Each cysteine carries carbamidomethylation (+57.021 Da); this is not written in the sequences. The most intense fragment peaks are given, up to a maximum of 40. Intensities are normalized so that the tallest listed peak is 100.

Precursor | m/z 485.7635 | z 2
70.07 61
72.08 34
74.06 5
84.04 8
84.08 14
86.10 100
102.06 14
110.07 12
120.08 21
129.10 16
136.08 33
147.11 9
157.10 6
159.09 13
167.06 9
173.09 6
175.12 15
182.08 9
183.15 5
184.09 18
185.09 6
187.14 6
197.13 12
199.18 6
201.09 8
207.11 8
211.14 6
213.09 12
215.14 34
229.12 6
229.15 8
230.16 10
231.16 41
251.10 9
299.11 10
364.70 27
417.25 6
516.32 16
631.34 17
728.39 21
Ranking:
  ELPDVLER, confident
Formula: C42H71N11O15
Monoisotopic mass: 969.5131 Da
Precursor error: -0.7 ppm
Cleavages seen: 5 of 7
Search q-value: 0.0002
Neutral mass: 969.512 Da
Residues the ladder does not order: E1-L2, L6-E7
Peak assignments: 86.10 imm(L/I); 70.07 imm(P); 72.08 imm(V); 215.14 a2; 364.70 y6^2+; 728.39 y6; 631.34 y5; 516.32 y4; 175.12 y1; 102.06 a1; 213.09 internal PD; 84.04 imm(E-H2O); 417.25 y3; 211.14 internal LP; 185.09 internal PD-CO; 183.15 internal LP-CO

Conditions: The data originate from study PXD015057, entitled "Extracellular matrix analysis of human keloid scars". Taxonomy: Homo sapiens. Sample details: material: dermis (de-epithelialized skin); extract: 0.5 M sodium chloride (loosely bound ECM fraction). The proteins were cleaved with trypsin. These spectra were measured on Q Exactive.